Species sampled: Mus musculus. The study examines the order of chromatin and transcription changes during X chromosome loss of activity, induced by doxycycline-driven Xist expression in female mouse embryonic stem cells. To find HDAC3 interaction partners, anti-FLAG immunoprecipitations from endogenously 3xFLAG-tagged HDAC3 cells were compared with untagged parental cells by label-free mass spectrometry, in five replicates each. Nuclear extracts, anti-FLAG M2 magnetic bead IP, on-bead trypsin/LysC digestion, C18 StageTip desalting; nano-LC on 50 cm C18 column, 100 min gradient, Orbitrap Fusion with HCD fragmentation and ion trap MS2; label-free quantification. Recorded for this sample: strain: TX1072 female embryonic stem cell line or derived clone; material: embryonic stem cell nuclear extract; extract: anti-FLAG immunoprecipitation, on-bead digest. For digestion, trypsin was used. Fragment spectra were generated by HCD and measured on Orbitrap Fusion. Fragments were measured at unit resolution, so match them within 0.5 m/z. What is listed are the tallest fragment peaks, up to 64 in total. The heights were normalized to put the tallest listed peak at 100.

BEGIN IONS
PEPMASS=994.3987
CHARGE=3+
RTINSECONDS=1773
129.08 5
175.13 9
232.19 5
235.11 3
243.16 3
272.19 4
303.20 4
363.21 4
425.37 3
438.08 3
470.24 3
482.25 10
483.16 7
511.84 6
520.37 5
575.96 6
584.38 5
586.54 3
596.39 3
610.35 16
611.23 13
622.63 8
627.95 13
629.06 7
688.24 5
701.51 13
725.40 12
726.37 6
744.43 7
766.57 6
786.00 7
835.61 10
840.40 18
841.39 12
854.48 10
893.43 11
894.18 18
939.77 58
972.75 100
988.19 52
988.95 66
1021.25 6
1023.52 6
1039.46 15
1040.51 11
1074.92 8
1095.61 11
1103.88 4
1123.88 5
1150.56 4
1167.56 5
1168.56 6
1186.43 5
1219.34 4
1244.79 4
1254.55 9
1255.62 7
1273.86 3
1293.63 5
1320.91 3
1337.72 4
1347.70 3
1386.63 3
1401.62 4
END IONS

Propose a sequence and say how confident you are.
#1 STCHNQNSM(+15.99)SICEEFSQQADDKGCFR, probability 99%

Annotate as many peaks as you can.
[(175.13, "y1"), (272.19, "b5²⁺"), (363.21, "y6²⁺"), (425.37, "y3"), (482.25, "y4"), (520.37, "y9²⁺"), (584.38, "y10²⁺"), (610.35, "y5"), (627.95, "y11²⁺"), (701.51, "y12²⁺"), (725.40, "y6"), (840.40, "y7"), (841.39, "y7 iso1"), (854.48, "b8-H2O"), (893.43, "y8-H2O"), (988.19, "p-H2O³⁺"), (1039.46, "y9"), (1040.51, "y9 iso1"), (1150.56, "y10-NH3"), (1167.56, "y10"), (1186.43, "b21²⁺"), (1254.55, "y11"), (1255.62, "y11 iso1"), (1401.62, "y12")]

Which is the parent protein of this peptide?
Pregnancy zone protein (Pzp, Q61838), residues 275 to 300.

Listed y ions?
y1, y3, y4, y5, y6, y7, y9, y10, y11 and y12.